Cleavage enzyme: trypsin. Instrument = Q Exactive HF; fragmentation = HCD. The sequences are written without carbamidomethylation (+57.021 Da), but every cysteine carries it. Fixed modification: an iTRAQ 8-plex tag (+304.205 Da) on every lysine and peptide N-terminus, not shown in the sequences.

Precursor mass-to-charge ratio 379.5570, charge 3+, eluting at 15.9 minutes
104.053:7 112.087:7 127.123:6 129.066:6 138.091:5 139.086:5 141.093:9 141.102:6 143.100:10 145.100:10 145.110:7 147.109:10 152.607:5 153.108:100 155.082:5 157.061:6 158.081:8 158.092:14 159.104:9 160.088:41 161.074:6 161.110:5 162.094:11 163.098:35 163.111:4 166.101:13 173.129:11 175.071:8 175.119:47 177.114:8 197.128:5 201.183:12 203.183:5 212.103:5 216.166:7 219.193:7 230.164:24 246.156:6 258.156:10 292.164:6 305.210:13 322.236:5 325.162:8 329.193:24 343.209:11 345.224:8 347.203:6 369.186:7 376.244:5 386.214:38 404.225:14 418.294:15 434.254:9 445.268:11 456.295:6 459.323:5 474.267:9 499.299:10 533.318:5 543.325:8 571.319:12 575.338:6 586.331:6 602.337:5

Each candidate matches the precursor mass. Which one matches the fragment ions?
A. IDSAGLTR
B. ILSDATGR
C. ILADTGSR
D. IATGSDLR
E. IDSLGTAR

Final answer: E, IDSLGTAR. Matched b and y ions: 3 for A, 3 for B, 3 for C, 2 for D and 6 for E.

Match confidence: confident
Peaks accounted for: 112.087 [imm(R-NH3)] | 158.092 [y1-NH3] | 175.119 [y1] | 246.156 [y2] | 305.210 [whole tag] | 329.193 [y3-H2O] | 347.203 [y3] | 386.214 [y4-H2O] | 404.225 [y4] | 418.294 [b1] | 499.299 [y5-H2O] | 533.318 [b2] | 586.331 [y6-H2O]